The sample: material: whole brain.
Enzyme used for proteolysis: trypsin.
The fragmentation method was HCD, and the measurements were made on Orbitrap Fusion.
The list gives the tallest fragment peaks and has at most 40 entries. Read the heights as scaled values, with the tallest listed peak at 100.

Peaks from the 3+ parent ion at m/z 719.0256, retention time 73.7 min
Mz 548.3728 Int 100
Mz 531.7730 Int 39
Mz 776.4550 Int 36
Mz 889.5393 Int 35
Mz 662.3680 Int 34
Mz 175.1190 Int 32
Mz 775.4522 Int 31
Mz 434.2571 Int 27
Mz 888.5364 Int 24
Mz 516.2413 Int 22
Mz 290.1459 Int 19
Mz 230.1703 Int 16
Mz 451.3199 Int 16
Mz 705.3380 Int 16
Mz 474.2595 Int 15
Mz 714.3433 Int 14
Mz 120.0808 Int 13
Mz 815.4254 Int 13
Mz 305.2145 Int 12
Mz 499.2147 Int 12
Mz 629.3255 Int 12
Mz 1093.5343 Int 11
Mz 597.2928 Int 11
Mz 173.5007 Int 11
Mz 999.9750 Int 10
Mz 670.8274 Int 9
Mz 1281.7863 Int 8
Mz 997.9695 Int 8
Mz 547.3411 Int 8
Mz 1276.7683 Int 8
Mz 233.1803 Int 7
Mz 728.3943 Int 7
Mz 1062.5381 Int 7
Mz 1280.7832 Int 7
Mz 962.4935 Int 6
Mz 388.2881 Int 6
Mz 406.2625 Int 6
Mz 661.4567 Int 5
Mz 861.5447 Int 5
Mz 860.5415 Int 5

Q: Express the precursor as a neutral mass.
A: With 1.00728 as the proton mass, (m/z − 1.00728) × 3 = 2154.055 Da.

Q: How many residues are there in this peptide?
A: Number of residues: 15.

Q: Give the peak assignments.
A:
y_1	175.1190
y_2	290.1459
y_4	516.2413
y_5	629.3255
y_6	728.3943
y_7	815.4254
y_8	962.4935
y_9	1093.5343
b_5 2+	474.2595
b_6	1062.5381
b_6 2+	531.7730
b_7 2+	597.2928
b_8 2+	670.8274
b_9 2+	714.3433
y_4-NH3	499.2147
b_9-H2O 2+	705.3380
imm. F	120.0808
tag ion	305.2145

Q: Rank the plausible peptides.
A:
* (tmtpro)-RLEEDDMFSVLPEDR: 99%

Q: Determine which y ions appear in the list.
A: y1, y2, y4, y5, y6, y7, y8 and y9.

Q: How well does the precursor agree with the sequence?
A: Error in ppm: -1.8 (calculated m/z 719.0269).